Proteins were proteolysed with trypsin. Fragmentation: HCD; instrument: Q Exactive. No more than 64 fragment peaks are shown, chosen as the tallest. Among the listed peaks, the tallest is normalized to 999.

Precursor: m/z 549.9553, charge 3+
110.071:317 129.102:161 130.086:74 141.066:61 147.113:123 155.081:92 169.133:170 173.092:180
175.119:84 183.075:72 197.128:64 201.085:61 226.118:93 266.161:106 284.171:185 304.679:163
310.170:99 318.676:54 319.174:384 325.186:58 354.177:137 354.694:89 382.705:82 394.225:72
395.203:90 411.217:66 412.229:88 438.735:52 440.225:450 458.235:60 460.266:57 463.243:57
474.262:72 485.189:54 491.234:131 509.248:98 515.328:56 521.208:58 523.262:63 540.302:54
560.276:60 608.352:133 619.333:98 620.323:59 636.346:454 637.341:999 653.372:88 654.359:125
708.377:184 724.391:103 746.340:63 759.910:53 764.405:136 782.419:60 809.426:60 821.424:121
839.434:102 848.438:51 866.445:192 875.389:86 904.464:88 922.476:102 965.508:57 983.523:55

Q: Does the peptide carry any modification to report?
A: No, none to report.

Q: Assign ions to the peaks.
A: 147.113 y1 +K | 284.171 y2 +H | 412.229 y3 +Q | 637.341 y5 +PQ | 319.174 y5++ | 708.377 y6 +A | 354.694 y6++ | 809.426 y7 +T | 866.445 y8 +G | 724.391 y13++ | 759.910 y14++ +A | 201.085 b2 +EA | 458.235 b4 +TR | 654.359 b6 +PV | 782.419 b7 +Q | 839.434 b8 +G | 129.102 y1-H2O | 130.086 y1-NH3 | 266.161 y2-H2O | 395.203 y3-NH3 | 523.262 y4-NH3 | 848.438 y8-H2O | 183.075 b2-H2O | 440.225 b4-H2O | 636.346 b6-H2O | 318.676 b6-H2O++ | 764.405 b7-H2O | 382.705 b7-H2O++ | 821.424 b8-H2O | 411.217 b8-H2O++ | 922.476 b9-H2O | 173.092 a2 | 169.133 int PV-CO | 197.128 int PV | 226.118 int PQ | 325.186 int PVQ | 354.177 int PQQ | 491.234 int PQQH | 110.071 immonium H

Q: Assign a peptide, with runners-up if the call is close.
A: EATRPVQGTAPQQHK 99%

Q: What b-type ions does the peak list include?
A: b2, b4, b6, b7 and b8.

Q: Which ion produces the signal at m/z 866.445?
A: m/z 866.445, ion y8, the last 8 residues (GTAPQQHK), charge 1+.